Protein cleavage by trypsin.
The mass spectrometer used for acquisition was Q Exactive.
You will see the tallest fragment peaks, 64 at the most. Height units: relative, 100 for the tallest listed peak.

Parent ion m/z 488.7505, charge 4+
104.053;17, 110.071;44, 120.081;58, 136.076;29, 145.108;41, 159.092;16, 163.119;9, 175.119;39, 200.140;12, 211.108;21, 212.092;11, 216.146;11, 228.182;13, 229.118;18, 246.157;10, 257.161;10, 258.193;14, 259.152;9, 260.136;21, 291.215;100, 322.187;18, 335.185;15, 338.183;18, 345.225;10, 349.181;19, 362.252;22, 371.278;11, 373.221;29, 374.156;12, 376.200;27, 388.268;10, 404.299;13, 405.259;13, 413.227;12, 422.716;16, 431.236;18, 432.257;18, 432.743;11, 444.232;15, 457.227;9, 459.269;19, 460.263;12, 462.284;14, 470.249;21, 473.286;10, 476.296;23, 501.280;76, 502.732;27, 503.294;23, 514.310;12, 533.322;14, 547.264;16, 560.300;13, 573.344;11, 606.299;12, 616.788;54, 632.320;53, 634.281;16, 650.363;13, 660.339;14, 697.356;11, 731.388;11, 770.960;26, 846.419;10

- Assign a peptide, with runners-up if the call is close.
  (+144.10)-AALC(+57.02)HFC(+57.02)IDMLNAK(+144.10)
Certainty: confident
Close rivals: n/a

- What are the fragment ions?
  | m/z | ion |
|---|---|
| 291.215 | y1 |
| 362.252 | y2 |
| 476.296 | y3 |
| 216.146 | b1 |
| 560.300 | b4 |
| 697.356 | b5 |
| 349.181 | b5^2 |
| 422.716 | b6^2 |
| 502.732 | b7^2 |
| 616.788 | b9^2 |
| 345.225 | y2-17 |
| 459.269 | y3-17 |
| 104.053 | immonium M |
| 110.071 | immonium H |
| 120.081 | immonium F |
| 145.108 | cleaved tag |

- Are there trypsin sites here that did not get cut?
  Zero.

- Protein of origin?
  Alpha-soluble NSF attachment protein (Napa, Q9DB05), residues 209 to 222.

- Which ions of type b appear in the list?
  b1, b4, b5, b6, b7 and b9.

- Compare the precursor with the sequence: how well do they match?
  That is an error of +0.4 ppm, since the calculated m/z is 488.7503.